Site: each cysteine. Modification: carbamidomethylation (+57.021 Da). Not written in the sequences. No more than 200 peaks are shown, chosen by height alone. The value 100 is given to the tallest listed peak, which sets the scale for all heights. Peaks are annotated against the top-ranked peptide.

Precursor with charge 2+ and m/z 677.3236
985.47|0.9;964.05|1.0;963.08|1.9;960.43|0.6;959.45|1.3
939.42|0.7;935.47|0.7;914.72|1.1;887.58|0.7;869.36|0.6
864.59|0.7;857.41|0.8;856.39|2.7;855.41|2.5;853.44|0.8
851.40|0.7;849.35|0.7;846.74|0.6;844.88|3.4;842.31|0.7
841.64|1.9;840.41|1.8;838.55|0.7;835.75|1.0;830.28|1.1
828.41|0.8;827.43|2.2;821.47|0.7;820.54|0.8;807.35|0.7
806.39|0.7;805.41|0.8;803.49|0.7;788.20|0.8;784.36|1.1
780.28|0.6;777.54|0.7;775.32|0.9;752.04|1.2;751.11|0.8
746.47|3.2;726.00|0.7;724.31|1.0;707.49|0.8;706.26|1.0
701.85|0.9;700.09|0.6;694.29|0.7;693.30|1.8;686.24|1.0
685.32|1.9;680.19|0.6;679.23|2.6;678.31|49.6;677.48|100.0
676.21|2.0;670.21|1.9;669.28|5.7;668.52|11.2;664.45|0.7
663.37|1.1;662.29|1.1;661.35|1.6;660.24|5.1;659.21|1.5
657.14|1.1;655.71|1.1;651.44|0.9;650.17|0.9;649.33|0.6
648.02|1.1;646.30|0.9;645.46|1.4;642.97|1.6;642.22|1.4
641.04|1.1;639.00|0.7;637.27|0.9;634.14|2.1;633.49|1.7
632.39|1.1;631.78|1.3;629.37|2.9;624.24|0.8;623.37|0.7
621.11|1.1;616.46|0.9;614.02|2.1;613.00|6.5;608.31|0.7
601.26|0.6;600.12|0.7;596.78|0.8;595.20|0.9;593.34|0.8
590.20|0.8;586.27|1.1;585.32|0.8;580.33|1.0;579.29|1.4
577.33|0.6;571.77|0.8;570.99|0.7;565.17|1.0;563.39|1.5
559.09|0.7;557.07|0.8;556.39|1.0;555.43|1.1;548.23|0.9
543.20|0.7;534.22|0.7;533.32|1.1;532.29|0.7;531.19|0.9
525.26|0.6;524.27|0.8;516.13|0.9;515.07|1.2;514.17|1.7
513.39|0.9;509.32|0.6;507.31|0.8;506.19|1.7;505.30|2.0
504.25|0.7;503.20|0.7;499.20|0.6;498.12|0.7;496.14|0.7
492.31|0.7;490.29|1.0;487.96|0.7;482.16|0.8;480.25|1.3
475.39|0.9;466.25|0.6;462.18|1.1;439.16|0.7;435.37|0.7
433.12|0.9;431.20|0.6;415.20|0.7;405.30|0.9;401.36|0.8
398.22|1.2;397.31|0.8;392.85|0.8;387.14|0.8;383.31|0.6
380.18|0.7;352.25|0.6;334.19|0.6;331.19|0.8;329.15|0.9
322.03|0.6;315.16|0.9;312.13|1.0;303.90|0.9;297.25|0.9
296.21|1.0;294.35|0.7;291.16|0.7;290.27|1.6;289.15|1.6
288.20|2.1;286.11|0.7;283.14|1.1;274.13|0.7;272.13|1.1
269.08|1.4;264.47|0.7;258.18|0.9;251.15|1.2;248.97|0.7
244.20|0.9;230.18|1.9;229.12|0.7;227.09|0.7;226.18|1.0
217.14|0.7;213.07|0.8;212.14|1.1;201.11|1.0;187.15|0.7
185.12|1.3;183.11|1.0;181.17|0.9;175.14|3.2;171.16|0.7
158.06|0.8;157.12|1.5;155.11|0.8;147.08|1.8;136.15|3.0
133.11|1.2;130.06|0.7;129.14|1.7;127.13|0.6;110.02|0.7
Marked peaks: y1 = 175.14, y2 = 288.20, y4 = 579.29, y5 = 693.30, y6 = 840.41, y7 = 939.42, y9^2 = 613.00, b2 = 286.11, b3 = 415.20, b4 = 514.17, b6 = 775.32, b7 = 935.47, y1-H2O = 157.12, b2-NH3 = 269.08, b3-NH3 = 398.22, a2 = 258.18, parent-H2O^2 = 668.52, y5 isotope = 694.29
Sequence: EREVFNCMLR, probability 95%
Modifications: only the fixed ones; Formula: C56H92N18O17S2; Monoisotopic mass: 1352.6329 Da; Intensity explained: 10%; Bond coverage: 9 of 9; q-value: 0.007; Measured neutral mass: 1352.633 Da

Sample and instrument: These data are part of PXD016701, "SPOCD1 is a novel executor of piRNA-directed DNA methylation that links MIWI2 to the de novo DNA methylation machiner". Sample origin: Mus musculus. Conditions of this sample: material: foetal testis; time: embryonic day 16.5; genotype: wild type; treatment: benzonase; extract: anti-HA immunoprecipitation. Digestion: trypsin. Run on Orbitrap Fusion Lumos, fragmented with HCD. Fragment masses are of low resolution, good to about 0.5 m/z.